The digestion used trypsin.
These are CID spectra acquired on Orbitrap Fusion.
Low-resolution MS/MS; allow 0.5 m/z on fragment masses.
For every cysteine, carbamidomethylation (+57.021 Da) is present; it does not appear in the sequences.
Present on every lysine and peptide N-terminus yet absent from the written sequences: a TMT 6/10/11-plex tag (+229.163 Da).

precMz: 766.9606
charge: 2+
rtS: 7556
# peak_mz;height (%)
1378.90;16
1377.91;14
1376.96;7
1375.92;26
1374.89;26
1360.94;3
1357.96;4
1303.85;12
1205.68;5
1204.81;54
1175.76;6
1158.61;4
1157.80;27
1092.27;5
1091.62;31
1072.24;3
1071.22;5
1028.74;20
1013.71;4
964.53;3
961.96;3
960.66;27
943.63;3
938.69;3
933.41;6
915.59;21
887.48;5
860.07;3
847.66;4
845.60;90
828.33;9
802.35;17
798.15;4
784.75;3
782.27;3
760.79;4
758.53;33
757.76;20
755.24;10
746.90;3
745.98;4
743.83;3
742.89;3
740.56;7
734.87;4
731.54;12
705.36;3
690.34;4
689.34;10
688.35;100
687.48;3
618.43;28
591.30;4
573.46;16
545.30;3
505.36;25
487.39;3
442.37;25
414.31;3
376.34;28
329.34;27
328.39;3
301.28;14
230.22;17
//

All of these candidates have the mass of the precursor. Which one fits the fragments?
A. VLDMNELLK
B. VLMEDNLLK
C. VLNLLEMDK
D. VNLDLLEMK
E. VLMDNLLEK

E, peptide VLMDNLLEK.

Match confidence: 99%
Peak labels: 688.35 is b4; 845.60 is y5; 1204.81 is y8; 1091.62 is y7; 376.34 is y1; 618.43 is y3; 329.34 is b1; 1157.80 is b8; 960.66 is y6; 505.36 is y2; 442.37 is b2; 915.59 is b6; 1028.74 is b7; 802.35 is b5; 573.46 is b3; 301.28 is a1; 731.54 is y4; 689.34 is b4 13C; 1205.68 is y8 13C; 1158.61 is b8 13C; 943.63 is y6-NH3; 487.39 is y2-H2O